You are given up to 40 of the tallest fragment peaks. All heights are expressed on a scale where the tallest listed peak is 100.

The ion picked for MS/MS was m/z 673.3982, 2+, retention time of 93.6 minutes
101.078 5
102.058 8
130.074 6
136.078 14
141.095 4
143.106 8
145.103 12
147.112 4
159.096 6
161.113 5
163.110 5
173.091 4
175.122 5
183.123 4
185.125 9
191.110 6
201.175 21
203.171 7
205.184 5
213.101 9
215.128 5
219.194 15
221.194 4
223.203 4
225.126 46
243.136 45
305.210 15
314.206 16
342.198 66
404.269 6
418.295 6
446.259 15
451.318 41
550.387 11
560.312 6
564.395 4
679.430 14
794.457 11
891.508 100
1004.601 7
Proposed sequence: [Acetyl]-SLVIPDEVK[iTRAQ8plex]
How sure: near certain, 99%
Elemental formula: C54[13C]7H104N13[15N]O19
Mass error: +0.8 ppm
Bonds covered: 7 of 8
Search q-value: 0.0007
Source protein: Uncharacterized protein (LLUT_LOCUS1200, A0AAV1VSZ3)
Protein positions: 2-10
Observed mass: 1344.782 Da
Residues the ladder does not order: S1-L2
Identified fragments:
- 451.318: y1
- 550.387: y2
- 679.430: y3
- 794.457: y4
- 891.508: y5
- 446.259: y5 2+
- 1004.601: y6
- 243.136: b2
- 342.198: b3
- 225.126: b2-H2O
- 314.206: a3

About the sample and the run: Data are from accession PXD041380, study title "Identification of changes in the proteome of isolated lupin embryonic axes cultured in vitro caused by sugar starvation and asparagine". Species in the dataset: Lupinus albus and Lupinus mutabilis. Recorded for this sample: material: embryonic axes; time: 96 h in vitro culture; medium: Heller medium. The sample was digested using trypsin. The peptides were measured on Q Exactive.